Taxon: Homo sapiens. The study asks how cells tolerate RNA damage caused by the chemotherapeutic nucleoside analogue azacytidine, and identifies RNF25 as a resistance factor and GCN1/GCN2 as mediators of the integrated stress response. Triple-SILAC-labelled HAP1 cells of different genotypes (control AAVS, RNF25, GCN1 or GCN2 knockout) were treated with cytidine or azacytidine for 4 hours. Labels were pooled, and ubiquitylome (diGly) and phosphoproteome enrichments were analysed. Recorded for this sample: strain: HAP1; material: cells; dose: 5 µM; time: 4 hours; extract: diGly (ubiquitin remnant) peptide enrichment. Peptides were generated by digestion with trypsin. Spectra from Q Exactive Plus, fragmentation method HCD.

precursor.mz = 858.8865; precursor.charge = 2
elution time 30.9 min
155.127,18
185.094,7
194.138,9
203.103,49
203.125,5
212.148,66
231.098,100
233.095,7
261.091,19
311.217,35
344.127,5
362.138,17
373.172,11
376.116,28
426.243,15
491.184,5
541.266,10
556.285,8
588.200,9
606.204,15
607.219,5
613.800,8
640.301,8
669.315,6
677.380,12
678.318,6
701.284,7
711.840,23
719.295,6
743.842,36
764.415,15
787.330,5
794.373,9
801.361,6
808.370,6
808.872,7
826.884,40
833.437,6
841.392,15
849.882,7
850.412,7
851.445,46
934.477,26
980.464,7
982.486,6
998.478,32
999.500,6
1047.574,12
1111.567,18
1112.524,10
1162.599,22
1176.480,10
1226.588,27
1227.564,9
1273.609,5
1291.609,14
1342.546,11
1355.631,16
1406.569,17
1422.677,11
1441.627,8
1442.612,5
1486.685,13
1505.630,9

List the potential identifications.
#1 TEMEDLM[+15.9949]SSK[+8.0142]DDVGK[+8.0142] (prob. 99%)

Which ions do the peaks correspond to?
155.13 [y1], 194.14 [y2-H2O], 203.10 [a2], 212.15 [y2], 231.10 [b2], 233.10 [internal EM-CO], 261.09 [internal EM], 311.22 [y3], 344.13 [b3-H2O], 362.14 [b3], 376.12 [internal MED], 426.24 [y4], 491.18 [b4], 541.27 [y5], 556.29 [y10++], 588.20 [b5-H2O], 606.20 [b5], 613.80 [y11++], 669.32 [y12-H2O++], 677.38 [y6], 678.32 [y12++], 701.28 [b6-H2O], 711.84 [y13-CH4SO++], 719.30 [b6], 743.84 [y13++], 764.42 [y7], 808.37 [y14++], 808.87 [y14++ isotope], 826.88 [precursor-CH4SO++], 833.44 [y8-H2O], 849.88 [precursor-H2O++], 851.45 [y8], 934.48 [y9-CH4SO], 980.46 [y9-H2O], 998.48 [y9], 1111.57 [y10], 1162.60 [y11-CH4SO], 1226.59 [y11], 1355.63 [y12], 1406.57 [b12], 1422.68 [y13-CH4SO], 1441.63 [b13-CH4SO], 1486.69 [y13], 1505.63 [b13]

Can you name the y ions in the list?
y1, y2, y3, y4, y5, y6, y7, y8, y9, y10, y11, y12, y13 and y14.

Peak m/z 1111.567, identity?
That peak, m/z 1111.567, is y10: the last 10 residues (LMSSKDDVGK), charge 1+.

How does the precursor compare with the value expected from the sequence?
Referenced to the computed m/z of 858.8855, the error is +1.2 ppm.